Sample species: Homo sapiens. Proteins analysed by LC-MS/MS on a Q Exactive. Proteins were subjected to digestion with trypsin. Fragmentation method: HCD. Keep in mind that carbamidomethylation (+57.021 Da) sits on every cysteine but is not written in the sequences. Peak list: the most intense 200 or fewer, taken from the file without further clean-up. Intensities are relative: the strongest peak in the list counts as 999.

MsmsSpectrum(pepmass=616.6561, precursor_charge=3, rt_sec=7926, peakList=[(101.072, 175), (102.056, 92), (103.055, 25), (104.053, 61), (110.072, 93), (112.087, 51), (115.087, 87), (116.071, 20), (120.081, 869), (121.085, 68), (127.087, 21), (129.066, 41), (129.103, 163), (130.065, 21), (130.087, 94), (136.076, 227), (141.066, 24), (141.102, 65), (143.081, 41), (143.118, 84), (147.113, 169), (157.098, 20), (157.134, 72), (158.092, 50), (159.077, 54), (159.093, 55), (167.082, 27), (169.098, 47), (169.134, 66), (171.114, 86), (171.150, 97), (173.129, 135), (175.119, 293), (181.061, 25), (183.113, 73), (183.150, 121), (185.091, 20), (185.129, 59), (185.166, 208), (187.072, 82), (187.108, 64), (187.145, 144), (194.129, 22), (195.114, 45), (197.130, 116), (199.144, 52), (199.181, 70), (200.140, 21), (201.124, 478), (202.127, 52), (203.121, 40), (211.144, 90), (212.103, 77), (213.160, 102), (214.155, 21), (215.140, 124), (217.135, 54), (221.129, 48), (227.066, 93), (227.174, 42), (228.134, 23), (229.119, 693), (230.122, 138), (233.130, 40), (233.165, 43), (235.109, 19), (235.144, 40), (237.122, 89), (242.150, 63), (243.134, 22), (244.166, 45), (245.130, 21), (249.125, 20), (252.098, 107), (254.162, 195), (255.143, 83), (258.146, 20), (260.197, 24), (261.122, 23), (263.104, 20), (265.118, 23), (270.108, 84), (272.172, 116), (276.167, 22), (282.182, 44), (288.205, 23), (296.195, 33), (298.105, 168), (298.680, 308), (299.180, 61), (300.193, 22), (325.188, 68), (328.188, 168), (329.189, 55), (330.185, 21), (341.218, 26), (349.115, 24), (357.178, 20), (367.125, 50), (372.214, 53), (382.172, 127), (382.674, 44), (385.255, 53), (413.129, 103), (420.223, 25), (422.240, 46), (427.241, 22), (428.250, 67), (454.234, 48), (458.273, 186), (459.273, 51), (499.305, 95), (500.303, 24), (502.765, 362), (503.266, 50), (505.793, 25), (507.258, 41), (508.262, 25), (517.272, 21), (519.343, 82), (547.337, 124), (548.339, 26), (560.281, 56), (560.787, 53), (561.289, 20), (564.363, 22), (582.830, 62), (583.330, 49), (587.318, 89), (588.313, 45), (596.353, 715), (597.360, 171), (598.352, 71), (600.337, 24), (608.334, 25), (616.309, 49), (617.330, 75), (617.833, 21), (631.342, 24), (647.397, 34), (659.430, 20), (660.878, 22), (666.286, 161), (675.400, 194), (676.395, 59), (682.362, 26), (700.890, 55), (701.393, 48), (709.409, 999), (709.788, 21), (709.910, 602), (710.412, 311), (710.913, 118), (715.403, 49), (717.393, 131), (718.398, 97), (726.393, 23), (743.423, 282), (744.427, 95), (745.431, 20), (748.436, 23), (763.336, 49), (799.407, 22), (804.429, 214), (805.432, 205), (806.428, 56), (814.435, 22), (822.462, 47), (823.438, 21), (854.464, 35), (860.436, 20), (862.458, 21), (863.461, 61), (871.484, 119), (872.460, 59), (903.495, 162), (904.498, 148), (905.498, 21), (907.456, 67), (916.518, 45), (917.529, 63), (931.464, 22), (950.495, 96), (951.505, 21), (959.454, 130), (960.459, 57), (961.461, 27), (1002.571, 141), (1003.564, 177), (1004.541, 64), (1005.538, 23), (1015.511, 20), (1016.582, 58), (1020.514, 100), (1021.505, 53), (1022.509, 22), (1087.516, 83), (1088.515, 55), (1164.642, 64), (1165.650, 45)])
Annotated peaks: y1 +R at 175.119 | y2 +P at 272.172 | y3 +L at 385.255 | y4 +N at 499.305 | y5 +P at 596.353 | y5²⁺ at 298.680 | y6 +F at 743.423 | y6²⁺ at 372.214 | y7 +Q at 871.484 | y10 +PPV at 1164.642 | y10²⁺ at 582.830 | y11²⁺ +R at 660.878 | y12²⁺ +P at 709.409 | y1-NH3 at 158.092 | y2-H2O at 254.162 | y2-NH3 at 255.143 | y6-NH3 at 726.393 | y7-NH3 at 854.464 | y12-NH3²⁺ at 700.890 | b2-H2O at 227.066 | b3-H2O at 298.105 | b4-H2O at 413.129 | b6-H2O at 666.286 | b7-H2O at 763.336 | b7-H2O²⁺ at 382.172 | b9-H2O at 959.454 | b10-H2O at 1087.516 | a1 at 102.056 | internal PVQ at 325.188 | internal PPVQ at 422.240 | internal PRPPV at 547.337 | internal PRPPVQ at 675.400 | immonium Q at 101.072 | immonium R-NH3 at 112.087 | immonium F at 120.081 | immonium F M+1 at 121.085 | y5²⁺ M+1 at 299.180 | b7-H2O²⁺ M+1 at 382.674 | internal PRPPV M+1 at 548.339 | y10²⁺ M+1 at 583.330 | y5 M+1 at 597.360 | y12-NH3²⁺ M+1 at 701.393 | y12²⁺ M+1 at 709.910 | y12²⁺ M+2 at 710.412 | y12²⁺ M+3 at 710.913 | y6 M+1 at 744.427 | y6 M+2 at 745.431 | b9-H2O M+1 at 960.459 | b9-H2O M+2 at 961.461 | b10-H2O M+1 at 1088.515 | y10 M+1 at 1165.650
Likeliest peptide: EN(deam)ADPRPPVQFPNLPR [very strong]
Formula: C82H126N24O25; Calculated mass: 1846.9326 Da; Bonds covered: 10 of 15; Protein: Protein DDI1 homolog 2 (DDI2, Q5TDH0); Location: 78-93